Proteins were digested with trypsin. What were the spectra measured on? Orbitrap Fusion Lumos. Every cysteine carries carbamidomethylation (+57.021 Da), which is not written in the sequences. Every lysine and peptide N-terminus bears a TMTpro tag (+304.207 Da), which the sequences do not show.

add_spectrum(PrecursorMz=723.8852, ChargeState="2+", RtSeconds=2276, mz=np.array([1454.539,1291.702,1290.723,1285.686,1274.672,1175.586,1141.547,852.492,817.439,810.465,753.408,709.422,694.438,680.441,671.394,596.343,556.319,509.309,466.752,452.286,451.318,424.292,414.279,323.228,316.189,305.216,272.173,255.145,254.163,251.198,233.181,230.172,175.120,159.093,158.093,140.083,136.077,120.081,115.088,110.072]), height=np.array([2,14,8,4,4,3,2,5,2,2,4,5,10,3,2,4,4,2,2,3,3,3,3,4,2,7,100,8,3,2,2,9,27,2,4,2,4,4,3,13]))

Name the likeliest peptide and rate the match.
FGSLTYSDPR (high)

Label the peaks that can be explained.
175.120	y1
272.173	y2
452.286	b1
509.309	b2
596.343	b3
709.422	b4
810.465	b5
1175.586	b8
158.093	y1-NH3
254.163	y2-H2O
255.145	y2-NH3
424.292	a1
120.081	imm. F
136.077	imm. Y
305.216	tag ion

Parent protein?
GATOR2 complex protein WDR59 (Wdr59, Q8C0M0), residues 846 to 855.

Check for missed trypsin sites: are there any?
Missed sites: 0.